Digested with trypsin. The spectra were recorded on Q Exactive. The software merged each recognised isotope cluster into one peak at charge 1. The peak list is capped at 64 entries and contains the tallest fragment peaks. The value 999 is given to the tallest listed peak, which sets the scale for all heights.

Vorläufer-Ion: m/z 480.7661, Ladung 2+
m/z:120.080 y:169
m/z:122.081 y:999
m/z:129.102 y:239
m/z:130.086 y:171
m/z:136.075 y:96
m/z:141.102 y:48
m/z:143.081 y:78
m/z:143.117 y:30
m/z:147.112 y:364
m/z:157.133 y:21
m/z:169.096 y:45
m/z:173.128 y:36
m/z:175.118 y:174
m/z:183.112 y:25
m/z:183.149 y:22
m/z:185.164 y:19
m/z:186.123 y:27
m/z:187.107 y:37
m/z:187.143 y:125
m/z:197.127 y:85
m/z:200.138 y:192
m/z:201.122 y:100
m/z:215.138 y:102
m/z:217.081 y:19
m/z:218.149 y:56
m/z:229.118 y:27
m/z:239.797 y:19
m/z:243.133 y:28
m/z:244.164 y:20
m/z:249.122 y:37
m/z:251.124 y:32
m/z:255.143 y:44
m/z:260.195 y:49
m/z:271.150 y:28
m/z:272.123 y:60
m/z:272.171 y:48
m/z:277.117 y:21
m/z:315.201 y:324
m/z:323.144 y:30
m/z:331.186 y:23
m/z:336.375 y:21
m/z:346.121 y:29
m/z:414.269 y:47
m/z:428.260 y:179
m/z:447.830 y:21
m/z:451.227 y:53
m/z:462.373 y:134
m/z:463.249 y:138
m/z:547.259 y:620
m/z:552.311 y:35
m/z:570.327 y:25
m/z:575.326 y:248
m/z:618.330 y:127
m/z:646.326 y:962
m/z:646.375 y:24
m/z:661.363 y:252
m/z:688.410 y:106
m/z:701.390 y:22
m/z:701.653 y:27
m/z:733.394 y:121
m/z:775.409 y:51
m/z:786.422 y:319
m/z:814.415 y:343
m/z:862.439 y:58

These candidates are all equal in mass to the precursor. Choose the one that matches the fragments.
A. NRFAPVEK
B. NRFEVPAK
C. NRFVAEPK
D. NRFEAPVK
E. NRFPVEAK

Final answer: B, NRFEVPAK. Match counts for b and y ions: 3 for A, 8 for B, 4 for C, 5 for D and 4 for E.

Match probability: 0.99
Ion assignments:
- imm F, 120.08
- y1-H2O+, 129.10
- y1-NH3+, 130.09
- y1+, 147.11
- y2-H2O+, 200.14
- y2-NH3+, 201.12
- y2+, 218.15
- b2+, 271.15
- y3+, 315.20
- y4+, 414.27
- b4+, 547.26
- a5+, 618.33
- b5+, 646.33
- a7+, 786.42
- b7+, 814.42